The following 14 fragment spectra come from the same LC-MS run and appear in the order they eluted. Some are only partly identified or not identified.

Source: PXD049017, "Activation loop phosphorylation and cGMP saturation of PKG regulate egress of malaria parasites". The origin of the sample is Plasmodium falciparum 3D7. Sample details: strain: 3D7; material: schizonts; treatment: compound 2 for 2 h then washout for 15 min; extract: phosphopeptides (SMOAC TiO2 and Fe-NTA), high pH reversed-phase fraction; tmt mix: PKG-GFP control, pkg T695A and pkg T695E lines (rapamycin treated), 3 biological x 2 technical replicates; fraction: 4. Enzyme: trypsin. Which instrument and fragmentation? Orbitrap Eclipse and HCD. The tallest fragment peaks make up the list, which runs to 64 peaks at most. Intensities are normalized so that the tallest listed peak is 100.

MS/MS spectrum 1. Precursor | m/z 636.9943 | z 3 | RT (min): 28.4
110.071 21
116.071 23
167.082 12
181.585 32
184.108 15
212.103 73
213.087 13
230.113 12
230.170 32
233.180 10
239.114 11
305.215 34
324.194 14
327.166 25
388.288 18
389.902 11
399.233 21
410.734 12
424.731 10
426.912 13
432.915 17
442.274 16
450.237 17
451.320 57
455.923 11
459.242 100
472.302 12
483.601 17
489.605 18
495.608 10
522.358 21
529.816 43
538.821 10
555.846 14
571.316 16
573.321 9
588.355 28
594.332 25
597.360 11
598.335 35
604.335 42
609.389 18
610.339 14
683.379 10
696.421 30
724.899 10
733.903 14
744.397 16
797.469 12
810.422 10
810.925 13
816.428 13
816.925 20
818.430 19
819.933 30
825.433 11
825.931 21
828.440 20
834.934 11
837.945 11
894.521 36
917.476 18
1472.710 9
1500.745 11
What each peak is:
  459.24 b(7)-H3PO4 2+
  451.32 y(1)
  604.34 prec-H3PO4 3+
  894.52 y(6)
  305.22 whole tag
  696.42 y(4)
  522.36 y(2)
  917.48 b(7)-H3PO4
  609.39 y(3)
  744.40 b(5)-NH3
  324.19 b(3) 2+
  797.47 y(5)
  424.73 b(6) 2+
Possible identities:
1) [TMTpro]-ARDGGSS[Phospho]PTSSAK[TMTpro] | 98%

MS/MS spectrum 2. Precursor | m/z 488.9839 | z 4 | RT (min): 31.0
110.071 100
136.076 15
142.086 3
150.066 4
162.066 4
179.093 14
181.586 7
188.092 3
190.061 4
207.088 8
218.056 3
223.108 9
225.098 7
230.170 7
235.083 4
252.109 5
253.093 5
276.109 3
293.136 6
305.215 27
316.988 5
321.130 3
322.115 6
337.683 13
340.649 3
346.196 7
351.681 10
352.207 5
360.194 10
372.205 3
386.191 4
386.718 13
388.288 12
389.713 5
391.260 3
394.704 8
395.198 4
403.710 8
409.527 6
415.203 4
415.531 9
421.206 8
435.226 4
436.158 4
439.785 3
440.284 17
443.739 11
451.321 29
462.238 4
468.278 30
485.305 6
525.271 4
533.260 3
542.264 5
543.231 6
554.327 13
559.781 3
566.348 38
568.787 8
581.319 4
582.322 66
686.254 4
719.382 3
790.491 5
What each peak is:
  110.07 Imm-H
  582.32 b(2)
  566.35 y(2)
  468.28 b(1)
  451.32 y(1)
  305.22 whole tag
  440.28 a(1)
  136.08 Imm-Y
  554.33 a(2)
  386.72 y(4)-H3PO4 2+
  443.74 y(5)-H3PO4 2+
  360.19 b(3) 2+
  351.68 b(3)-NH3 2+
  394.70 b(4)-H2O 2+
  207.09 int HS-H2O
  403.71 b(4) 2+
  568.79 y(7)-H3PO4 2+
  225.10 int HS
  352.21 y(3) 2+
  253.09 int HD
  542.26 b(6) 2+
  252.11 int NH
  525.27 y(6)-H3PO4 2+
  395.20 b(4)-NH3 2+
  719.38 b(3)
  533.26 b(6)-H2O 2+
Possible identities:
1) [TMTpro]-YNHSYNS[Phospho]HDK[TMTpro] | 99%

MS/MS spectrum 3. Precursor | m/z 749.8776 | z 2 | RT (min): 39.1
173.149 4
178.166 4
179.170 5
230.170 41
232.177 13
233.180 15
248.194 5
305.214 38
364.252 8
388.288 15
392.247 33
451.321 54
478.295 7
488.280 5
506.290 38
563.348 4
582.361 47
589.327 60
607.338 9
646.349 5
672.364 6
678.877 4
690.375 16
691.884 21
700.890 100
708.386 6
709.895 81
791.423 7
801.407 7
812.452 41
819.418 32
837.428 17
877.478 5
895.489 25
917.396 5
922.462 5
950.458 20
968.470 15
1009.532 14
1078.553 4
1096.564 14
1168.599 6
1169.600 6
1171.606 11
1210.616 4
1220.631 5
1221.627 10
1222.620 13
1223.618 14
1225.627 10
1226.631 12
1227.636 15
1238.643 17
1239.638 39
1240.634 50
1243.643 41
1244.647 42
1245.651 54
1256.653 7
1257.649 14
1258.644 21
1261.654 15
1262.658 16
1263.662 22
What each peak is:
  700.89 prec-H3PO4 2+
  589.33 b(3)-H2O
  451.32 y(1)
  582.36 y(2)
  506.29 b(2)
  305.21 whole tag
  392.25 b(1)
  819.42 b(5)-H3PO4
  895.49 y(5)-H3PO4
  950.46 b(6)-H3PO4
  690.38 b(4)-H3PO4
  1009.53 y(6)-H3PO4
  607.34 b(3)
  364.25 a(1)
  478.30 a(2)
  917.40 b(5)
  488.28 b(2)-H2O
Possible identities:
1) [TMTpro]-SNTT[Phospho]EMK[TMTpro] | 55%
2) [TMTpro]-SNT[Phospho]TEMK[TMTpro] | 40%
Positional isomers that this scan does not fully resolve.

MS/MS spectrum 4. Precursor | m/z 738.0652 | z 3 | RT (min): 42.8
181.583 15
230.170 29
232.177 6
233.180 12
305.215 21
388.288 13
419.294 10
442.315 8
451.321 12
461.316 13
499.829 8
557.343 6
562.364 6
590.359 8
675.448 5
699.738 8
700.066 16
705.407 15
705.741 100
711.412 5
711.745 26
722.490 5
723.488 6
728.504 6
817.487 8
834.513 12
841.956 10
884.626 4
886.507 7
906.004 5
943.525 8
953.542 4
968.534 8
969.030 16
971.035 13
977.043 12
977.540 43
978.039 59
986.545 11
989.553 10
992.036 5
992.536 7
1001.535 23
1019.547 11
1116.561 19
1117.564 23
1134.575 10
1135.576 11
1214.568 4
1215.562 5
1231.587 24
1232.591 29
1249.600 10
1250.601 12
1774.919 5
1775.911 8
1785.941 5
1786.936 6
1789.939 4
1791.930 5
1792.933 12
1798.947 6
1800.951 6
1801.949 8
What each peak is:
  1232.59 b(8)-H3PO4 isotope
  1231.59 b(8)-H3PO4
  1001.54 b(6)-H3PO4
  1117.56 b(7)-H3PO4 isotope
  305.22 whole tag
  1116.56 b(7)-H3PO4
  705.41 prec-H3PO4 3+
  461.32 b(1)
  451.32 y(1)
  442.32 y(2) 2+
  590.36 b(2)
  499.83 y(3) 2+
  817.49 b(4)
  886.51 b(5)-H3PO4
  562.36 a(2)
  557.34 y(4) 2+
  675.45 a(3)
Possible identities:
1) [TMTpro]-RELNS[Phospho]DDDK[TMTpro]K[TMTpro] | 99%

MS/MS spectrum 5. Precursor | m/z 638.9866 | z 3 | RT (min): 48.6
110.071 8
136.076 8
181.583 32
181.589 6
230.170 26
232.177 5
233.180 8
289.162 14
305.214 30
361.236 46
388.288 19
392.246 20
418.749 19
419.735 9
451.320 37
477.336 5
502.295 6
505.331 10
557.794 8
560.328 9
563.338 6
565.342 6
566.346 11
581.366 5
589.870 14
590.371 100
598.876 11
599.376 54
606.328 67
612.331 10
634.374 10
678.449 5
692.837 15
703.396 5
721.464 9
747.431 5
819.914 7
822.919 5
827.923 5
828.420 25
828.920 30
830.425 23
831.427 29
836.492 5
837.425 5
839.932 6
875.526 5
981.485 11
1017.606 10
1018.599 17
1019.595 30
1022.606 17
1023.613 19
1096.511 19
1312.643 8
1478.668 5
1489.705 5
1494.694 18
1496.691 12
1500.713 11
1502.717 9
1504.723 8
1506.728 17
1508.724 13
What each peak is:
  606.33 prec-H3PO4 3+
  361.24 y(3) 2+
  451.32 y(1)
  305.21 whole tag
  392.25 b(1)
  418.75 y(4) 2+
  1096.51 b(7)-H3PO4
  981.49 b(6)-H3PO4
  505.33 b(2)
  634.37 b(3)
  721.46 y(3)
  1312.64 y(8)-H3PO4
  136.08 Imm-Y
  557.79 y(6) 2+
  477.34 a(2)
  703.40 b(4)-H3PO4
  836.49 y(4)
Possible identities:
1) [TMTpro]-SIES[Phospho]YDDNRK[TMTpro] | 99%

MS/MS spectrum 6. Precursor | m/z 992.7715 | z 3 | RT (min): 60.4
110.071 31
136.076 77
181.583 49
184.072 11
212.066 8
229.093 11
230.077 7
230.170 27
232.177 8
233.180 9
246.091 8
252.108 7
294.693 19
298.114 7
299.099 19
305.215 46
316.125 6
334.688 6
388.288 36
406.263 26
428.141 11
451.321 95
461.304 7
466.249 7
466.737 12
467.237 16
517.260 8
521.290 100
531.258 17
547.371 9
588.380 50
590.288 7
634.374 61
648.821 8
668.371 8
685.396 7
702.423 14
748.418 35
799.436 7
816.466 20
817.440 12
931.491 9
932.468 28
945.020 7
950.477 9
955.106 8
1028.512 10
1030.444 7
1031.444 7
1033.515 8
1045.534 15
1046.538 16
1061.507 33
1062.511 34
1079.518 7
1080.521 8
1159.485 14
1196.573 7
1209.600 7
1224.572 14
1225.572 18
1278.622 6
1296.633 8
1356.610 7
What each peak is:
  521.29 b(2)
  451.32 y(1)
  136.08 Imm-Y
  634.37 b(3)
  588.38 y(2)
  305.22 whole tag
  748.42 b(4)
  1062.51 b(7)-H3PO4 isotope
  1061.51 b(7)-H3PO4
  110.07 Imm-H
  932.47 b(6)-H3PO4
  406.26 b(1)
  816.47 y(4)
  294.69 y(2) 2+
  1225.57 b(8)-H3PO4 isotope
  1046.54 y(6) isotope
  1045.53 y(6)
  1224.57 b(8)-H3PO4
  702.42 y(3)
  1159.49 b(7)
  817.44 b(5)-H3PO4
  229.09 int NN
  1028.51 y(6)-NH3
  931.49 y(5)
  246.09 int MN
  298.11 int NNS-H2O
  799.44 y(4)-NH3
  1031.44 y(14) 2+
  230.08 int ND
  685.40 y(3)-NH3
  1030.44 b(6)
  466.25 y(5) 2+
  252.11 int NH
  316.13 int NNS
Possible identities:
1) [TMTpro]-TDINS[Phospho]DEYMNNSYNDNNHK[TMTpro] | 99%

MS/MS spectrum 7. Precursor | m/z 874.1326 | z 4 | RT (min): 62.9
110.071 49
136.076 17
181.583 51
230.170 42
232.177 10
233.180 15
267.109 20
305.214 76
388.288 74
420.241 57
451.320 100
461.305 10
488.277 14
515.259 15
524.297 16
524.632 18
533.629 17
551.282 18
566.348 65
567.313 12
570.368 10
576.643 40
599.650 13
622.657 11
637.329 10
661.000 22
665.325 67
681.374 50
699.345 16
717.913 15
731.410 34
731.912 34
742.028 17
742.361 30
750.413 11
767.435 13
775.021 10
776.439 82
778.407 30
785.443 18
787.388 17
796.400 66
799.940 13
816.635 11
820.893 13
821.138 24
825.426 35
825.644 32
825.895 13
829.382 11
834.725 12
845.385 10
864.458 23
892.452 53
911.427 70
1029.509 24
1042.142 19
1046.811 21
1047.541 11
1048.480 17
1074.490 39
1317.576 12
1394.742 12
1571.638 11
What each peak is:
  451.32 y(1)
  305.21 whole tag
  911.43 y(5)
  665.33 b(3)
  796.40 y(4)
  566.35 y(2)
  420.24 b(1)
  892.45 b(5)
  681.37 y(3)
  110.07 Imm-H
  576.64 b(9) 3+
  1074.49 y(6)
  731.91 b(7) 2+ isotope
  731.41 b(7) 2+
  778.41 b(4)
  1029.51 b(6)
  864.46 b(9) 2+
  267.11 int HE
  551.28 b(2)
  136.08 Imm-Y
  533.63 b(8) 3+
  515.26 b(6) 2+
  799.94 b(8) 2+
  1317.58 y(8)
  750.41 a(4)
  570.37 int HK[TMTpro]
  637.33 a(3)
Possible identities:
1) [TMTpro]-DMNINHK[TMTpro]HES[Phospho]S[Phospho]DNEYDDDDK[TMTpro] | 98%

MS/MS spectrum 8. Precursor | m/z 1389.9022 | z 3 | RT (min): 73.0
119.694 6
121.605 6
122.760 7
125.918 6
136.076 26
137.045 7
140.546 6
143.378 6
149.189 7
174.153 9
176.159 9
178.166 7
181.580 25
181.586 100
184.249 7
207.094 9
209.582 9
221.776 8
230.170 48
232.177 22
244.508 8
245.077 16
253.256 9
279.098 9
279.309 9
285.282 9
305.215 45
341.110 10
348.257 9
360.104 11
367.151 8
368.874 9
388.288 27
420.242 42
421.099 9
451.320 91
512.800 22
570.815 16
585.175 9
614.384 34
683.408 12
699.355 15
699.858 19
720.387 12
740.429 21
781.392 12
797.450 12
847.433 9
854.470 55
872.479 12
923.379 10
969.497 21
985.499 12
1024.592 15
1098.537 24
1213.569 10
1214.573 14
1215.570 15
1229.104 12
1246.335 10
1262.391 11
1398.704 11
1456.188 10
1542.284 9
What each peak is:
  451.32 y(1)
  854.47 y(6)-H3PO4
  305.22 whole tag
  420.24 b(1)
  614.38 y(2)
  136.08 Imm-Y
  1098.54 y(8)-H3PO4
  512.80 b(4) 2+
  740.43 y(4)-H3PO4
  969.50 y(7)-H3PO4
  699.86 b(7) 2+ isotope
  1215.57 y(9)-H3PO4 2nd isotope
  699.36 b(7) 2+
  1024.59 b(4)
  1214.57 y(9)-H3PO4 isotope
  720.39 int K[TMTpro]GDD
  683.41 y(3)-H3PO4
  797.45 y(5)-H3PO4
  360.10 int DDE
  1213.57 y(9)-H3PO4
Possible identities:
1) [TMTpro]-DK[TMTpro]GDDEEYEDDDEENDDGYDEDGGGS[Phospho]YK[TMTpro] | 90%

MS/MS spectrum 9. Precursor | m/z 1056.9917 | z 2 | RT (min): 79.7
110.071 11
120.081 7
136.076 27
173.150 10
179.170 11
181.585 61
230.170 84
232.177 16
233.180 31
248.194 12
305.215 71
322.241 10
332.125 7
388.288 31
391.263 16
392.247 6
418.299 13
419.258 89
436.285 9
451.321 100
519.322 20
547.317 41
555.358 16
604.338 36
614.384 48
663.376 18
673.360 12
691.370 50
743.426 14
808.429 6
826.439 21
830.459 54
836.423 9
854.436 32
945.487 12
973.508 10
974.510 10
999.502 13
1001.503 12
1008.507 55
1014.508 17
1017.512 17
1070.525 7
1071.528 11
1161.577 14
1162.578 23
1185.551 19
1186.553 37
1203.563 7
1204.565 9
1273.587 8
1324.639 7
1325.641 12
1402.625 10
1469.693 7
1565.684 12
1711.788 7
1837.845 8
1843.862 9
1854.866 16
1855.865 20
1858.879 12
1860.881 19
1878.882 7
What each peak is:
  451.32 y(1)
  419.26 b(1)
  305.22 whole tag
  830.46 y(4)
  691.37 b(4)
  614.38 y(2)
  547.32 b(2)
  604.34 b(3)
  854.44 b(5)
  136.08 Imm-Y
  826.44 a(5)
  519.32 a(2)
  1185.55 b(8)-H3PO4
  663.38 a(4)
  1014.51 y(6)-H3PO4
  391.26 a(1)
  743.43 y(3)
  1161.58 y(7)-H3PO4
  1001.50 b(6)
  673.36 b(4)-H2O
  945.49 y(5)
  974.51 a(6) isotope
  973.51 a(6)
  836.42 b(5)-H2O
  120.08 Imm-F
  1324.64 y(8)-H3PO4
  1070.53 b(7)-H3PO4
Possible identities:
1) [TMTpro]-NQGSYFS[Phospho]DSEYK[TMTpro] | 99%

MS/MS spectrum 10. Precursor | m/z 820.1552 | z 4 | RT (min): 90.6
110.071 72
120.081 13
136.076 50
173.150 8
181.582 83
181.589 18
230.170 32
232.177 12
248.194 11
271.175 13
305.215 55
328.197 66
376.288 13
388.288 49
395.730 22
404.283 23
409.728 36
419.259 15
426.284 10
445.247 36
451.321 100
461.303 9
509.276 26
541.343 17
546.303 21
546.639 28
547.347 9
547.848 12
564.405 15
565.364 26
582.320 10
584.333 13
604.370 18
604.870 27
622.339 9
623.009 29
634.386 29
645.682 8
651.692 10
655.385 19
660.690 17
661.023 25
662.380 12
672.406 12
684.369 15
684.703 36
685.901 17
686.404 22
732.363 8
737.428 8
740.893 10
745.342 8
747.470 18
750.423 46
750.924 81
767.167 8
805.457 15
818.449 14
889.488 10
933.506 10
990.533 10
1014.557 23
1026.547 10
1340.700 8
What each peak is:
  451.32 y(1)
  750.92 b(7) 2+ isotope
  110.07 Imm-H
  305.22 whole tag
  136.08 Imm-Y
  750.42 b(7) 2+
  634.39 y(3)-H3PO4
  546.64 b(8) 3+ isotope
  604.87 b(5) 2+ isotope
  565.36 y(2)
  686.40 b(6) 2+ isotope
  546.30 b(8) 3+
  604.37 b(5) 2+
  747.47 y(4)-H3PO4
  685.90 b(6) 2+
  419.26 b(1)
  426.28 b(2) 2+
  622.34 b(10) 3+
  547.35 b(4) 2+
  732.36 y(3)
Possible identities:
1) [TMTpro]-NK[TMTpro]IENYEHIDNASS[Phospho]EIS[Phospho]NK[TMTpro] | 50%
2) [TMTpro]-NK[TMTpro]IENYEHIDNAS[Phospho]SEIS[Phospho]NK[TMTpro] | 50%
Positional isomers that this scan does not fully resolve.

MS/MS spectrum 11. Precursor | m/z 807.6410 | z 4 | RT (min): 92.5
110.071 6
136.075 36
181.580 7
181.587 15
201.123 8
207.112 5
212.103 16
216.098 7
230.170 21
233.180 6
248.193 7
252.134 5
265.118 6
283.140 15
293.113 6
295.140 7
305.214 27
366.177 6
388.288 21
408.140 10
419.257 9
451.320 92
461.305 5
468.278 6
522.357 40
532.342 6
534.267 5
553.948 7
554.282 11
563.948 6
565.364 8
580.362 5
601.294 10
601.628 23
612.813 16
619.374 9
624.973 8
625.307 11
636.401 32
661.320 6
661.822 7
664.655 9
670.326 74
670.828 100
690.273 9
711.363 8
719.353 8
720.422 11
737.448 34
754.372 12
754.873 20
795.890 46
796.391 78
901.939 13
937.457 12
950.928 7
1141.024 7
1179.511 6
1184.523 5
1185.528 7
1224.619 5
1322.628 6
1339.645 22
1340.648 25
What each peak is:
  670.83 b(8) 2+ isotope
  451.32 y(1)
  796.39 b(11)-H3PO4 2+ isotope
  670.33 b(8) 2+
  795.89 b(11)-H3PO4 2+
  522.36 y(2)
  136.08 Imm-Y
  737.45 y(4)
  636.40 y(3)
  305.21 whole tag
  1340.65 b(8) isotope
  1339.65 b(8)
  754.87 b(10) 2+ isotope
  212.10 int PN
  612.81 b(7) 2+
  283.14 int PNA
  754.37 b(10) 2+
  720.42 y(4)-NH3
  408.14 int YED
  619.37 y(3)-NH3
  690.27 int PNAYED
  711.36 b(3)
  661.82 b(8)-H2O 2+ isotope
  216.10 int TN
  661.32 b(8)-H2O 2+
  293.11 int YE
  468.28 b(1)
  265.12 int YE-CO
  1322.63 b(8)-NH3
  1224.62 b(7)
Possible identities:
1) [TMTpro]-YQDRLEDDPAT[Phospho]PNAYEDITNAK[TMTpro] | 90%

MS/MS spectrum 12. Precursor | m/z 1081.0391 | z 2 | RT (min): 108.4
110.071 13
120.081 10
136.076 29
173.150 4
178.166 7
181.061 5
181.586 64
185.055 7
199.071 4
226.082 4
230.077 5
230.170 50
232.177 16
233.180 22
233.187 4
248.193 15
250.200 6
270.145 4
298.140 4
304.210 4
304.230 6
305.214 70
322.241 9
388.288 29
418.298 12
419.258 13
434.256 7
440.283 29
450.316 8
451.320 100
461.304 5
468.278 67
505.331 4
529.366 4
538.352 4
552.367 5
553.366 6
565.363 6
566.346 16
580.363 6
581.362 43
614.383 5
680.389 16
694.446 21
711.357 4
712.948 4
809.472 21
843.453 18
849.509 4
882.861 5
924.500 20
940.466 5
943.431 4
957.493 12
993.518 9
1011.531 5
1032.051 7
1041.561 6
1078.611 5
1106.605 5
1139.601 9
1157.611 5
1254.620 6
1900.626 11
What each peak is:
  451.32 y(1)
  305.21 whole tag
  468.28 b(1)
  581.36 b(2)
  136.08 Imm-Y
  440.28 a(1)
  809.47 b(4)
  694.45 b(3)
  924.50 b(5)
  843.45 y(4)
  680.39 y(3)
  566.35 y(2)
  957.49 y(5)
  993.52 b(6)-H3PO4
  1139.60 y(7)-H3PO4
  1032.05 prec-H3PO4 2+
  553.37 a(2)
  1254.62 y(8)-H3PO4
  1106.61 b(7)-H3PO4
  230.08 int ND
  940.47 y(5)-NH3
Possible identities:
1) [TMTpro]-YLLDDS[Phospho]INYNDK[TMTpro] | 99%

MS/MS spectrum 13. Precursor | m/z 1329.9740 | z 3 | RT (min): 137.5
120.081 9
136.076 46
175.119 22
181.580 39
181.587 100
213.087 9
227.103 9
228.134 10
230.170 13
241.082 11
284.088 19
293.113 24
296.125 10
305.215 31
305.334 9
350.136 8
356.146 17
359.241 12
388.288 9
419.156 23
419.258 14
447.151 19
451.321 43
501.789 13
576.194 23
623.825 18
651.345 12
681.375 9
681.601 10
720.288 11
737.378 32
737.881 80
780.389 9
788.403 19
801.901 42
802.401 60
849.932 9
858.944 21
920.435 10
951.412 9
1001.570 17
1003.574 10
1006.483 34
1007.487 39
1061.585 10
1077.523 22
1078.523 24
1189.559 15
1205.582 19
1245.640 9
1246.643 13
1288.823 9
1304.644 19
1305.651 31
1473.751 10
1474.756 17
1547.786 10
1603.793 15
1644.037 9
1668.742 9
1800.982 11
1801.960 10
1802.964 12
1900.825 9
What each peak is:
  802.40 b(11) 2+ isotope
  136.08 Imm-Y
  801.90 b(11) 2+
  1007.49 y(8) isotope
  1006.48 y(8)
  737.38 b(10) 2+
  305.22 whole tag
  1078.52 y(9) isotope
  1077.52 y(9)
  175.12 y(1)
  1205.58 y(10)
  1304.64 y(11)
  1001.57 b(6)
  1474.76 b(10) isotope
  356.15 int PEE
  419.26 b(1)
  1246.64 b(8) isotope
  359.24 y(3)
  651.35 y(5)
  1473.75 b(10)
  1245.64 b(8)
  849.93 b(12)-NH3 2+
  780.39 y(6)
  350.14 int EGY
Possible identities:
1) [TMTpro]-NRPLTDEDLDELLPS[Phospho]EGYEIVQAPEEYEAIR | 55%
2) [TMTpro]-NRPLTDEDLDELLPSEGY[Phospho]EIVQAPEEYEAIR | 30%
Positional isomers that this scan does not fully resolve.

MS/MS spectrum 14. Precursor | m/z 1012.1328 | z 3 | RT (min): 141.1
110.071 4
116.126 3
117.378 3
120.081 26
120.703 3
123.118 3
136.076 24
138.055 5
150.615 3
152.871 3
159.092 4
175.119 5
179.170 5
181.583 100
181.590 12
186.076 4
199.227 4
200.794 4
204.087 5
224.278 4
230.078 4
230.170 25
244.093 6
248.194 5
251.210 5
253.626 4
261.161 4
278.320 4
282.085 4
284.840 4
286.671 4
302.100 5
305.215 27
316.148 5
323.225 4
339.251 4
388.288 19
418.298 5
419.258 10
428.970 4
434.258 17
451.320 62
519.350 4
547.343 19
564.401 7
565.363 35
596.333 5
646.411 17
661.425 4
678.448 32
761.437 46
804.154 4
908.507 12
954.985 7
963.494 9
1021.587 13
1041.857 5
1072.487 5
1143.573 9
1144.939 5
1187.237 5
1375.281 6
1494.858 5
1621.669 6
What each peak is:
  451.32 y(1)
  761.44 b(4)
  565.36 y(2)
  678.45 y(3)
  305.22 whole tag
  120.08 Imm-F
  547.34 b(2)
  646.41 b(3)
  434.26 b(1)
  1021.59 b(6)
  908.51 b(5)
  244.09 int EN
  302.10 int GDE
  661.43 y(3)-NH3
  519.35 a(2)
  261.16 int FL
  230.08 int DN
Possible identities:
1) [TMTpro]-ELVDFLS[Phospho]EDS[Phospho]DNGDENLLNK[TMTpro] | 90%